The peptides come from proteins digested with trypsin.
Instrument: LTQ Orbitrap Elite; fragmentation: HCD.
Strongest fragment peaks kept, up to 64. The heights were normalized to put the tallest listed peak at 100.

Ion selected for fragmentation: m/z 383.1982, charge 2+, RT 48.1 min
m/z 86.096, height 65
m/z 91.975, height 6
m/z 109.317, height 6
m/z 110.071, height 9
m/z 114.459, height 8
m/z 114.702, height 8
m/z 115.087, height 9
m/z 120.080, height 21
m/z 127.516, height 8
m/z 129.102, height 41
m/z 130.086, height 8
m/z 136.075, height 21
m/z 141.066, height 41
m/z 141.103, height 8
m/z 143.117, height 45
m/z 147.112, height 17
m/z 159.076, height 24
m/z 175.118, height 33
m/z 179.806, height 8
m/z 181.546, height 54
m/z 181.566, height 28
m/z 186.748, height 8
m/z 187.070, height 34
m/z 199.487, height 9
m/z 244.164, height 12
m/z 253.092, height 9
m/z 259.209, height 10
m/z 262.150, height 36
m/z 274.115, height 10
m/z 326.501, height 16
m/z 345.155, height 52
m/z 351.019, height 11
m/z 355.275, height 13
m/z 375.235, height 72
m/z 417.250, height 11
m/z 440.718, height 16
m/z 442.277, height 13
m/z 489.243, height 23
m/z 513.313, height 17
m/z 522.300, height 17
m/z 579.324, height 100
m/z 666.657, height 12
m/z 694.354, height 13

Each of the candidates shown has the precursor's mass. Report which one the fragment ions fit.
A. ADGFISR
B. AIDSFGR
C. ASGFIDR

A, sequence ADGFISR.

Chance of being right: 99%
Peak identities:
ion	m/z
y5	579.324
y3	375.235
Imm-L/I	86.096
y2	262.150
b2	187.070
y1	175.118
a2	159.076
Imm-F	120.080
y4	522.300
y6	694.354